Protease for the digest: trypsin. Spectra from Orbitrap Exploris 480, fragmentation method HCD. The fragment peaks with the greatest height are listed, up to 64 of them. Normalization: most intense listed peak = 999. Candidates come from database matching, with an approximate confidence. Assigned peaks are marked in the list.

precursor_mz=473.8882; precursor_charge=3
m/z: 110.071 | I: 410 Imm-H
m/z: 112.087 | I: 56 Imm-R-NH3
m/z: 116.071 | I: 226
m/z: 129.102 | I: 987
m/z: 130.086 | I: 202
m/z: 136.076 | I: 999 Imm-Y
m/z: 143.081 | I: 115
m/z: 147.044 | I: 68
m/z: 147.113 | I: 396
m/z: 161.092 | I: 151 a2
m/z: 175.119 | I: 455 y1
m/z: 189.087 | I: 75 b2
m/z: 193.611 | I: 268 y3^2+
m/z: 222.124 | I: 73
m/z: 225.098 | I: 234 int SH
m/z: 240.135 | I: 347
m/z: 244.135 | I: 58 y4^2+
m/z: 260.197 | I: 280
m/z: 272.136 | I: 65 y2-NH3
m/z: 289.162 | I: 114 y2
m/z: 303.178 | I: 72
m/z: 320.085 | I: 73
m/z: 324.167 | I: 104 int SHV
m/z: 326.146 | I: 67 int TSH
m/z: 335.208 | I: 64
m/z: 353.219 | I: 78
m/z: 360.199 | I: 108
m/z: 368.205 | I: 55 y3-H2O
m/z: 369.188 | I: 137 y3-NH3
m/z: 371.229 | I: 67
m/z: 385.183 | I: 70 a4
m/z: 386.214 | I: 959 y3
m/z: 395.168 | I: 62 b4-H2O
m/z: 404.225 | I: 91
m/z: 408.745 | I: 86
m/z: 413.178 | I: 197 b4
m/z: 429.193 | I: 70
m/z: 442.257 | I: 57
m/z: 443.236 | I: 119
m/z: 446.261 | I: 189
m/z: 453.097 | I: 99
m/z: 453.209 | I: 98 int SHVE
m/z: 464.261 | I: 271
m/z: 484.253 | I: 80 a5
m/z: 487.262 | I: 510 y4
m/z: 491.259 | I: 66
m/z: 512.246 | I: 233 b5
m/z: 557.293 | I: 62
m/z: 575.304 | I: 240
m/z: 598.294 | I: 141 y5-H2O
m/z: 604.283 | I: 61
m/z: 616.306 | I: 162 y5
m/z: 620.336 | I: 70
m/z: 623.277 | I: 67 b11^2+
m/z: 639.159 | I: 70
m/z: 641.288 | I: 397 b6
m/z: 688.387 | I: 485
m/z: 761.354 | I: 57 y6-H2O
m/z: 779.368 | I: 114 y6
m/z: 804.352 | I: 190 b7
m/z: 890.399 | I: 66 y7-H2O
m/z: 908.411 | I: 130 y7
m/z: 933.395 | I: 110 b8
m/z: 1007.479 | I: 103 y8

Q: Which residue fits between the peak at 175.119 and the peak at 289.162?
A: It works out to 114.043, which fits asparagine (N) (residue mass 114.043).

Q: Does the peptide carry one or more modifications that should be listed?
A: Negative.

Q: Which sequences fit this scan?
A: {"STSHVEYETPNR": "99%"}

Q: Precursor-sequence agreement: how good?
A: That is an error of +0.1 ppm, since the calculated m/z is 473.8882.

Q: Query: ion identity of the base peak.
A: What appears at m/z 136.076 is Imm-Y, namely the immonium ion of tyrosine.

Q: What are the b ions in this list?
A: b2, b4, b5, b6, b7, b8 and b11.